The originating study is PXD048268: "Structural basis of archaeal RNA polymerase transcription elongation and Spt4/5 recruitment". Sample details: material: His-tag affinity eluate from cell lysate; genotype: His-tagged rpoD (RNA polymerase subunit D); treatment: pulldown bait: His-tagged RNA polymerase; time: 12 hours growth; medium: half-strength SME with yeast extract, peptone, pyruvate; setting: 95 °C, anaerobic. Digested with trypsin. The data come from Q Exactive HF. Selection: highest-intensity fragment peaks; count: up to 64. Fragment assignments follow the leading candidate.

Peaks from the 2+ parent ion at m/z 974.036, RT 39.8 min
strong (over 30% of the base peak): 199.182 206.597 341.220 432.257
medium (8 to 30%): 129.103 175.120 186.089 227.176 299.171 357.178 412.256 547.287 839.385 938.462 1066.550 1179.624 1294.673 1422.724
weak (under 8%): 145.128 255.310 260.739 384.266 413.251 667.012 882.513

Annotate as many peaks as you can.
175.120 y1, 186.089 int. NA, 199.182 a2, 227.176 b2, 299.171 int. INA, 341.220 b3, 357.178 int. LQD, 412.256 b4, 432.257 y4, 547.287 y5, 839.385 y7, 938.462 y8, 1066.550 y9, 1179.624 y10, 1294.673 y11, 1422.724 y12

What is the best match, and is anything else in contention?
LINALQDLKVEYDGTVR
Posterior probability: 99%

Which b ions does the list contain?
b2, b3 and b4.

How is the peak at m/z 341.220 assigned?
Ion: b3. m/z: 341.220. Corresponds to the first 3 residues (LIN), charge 1+.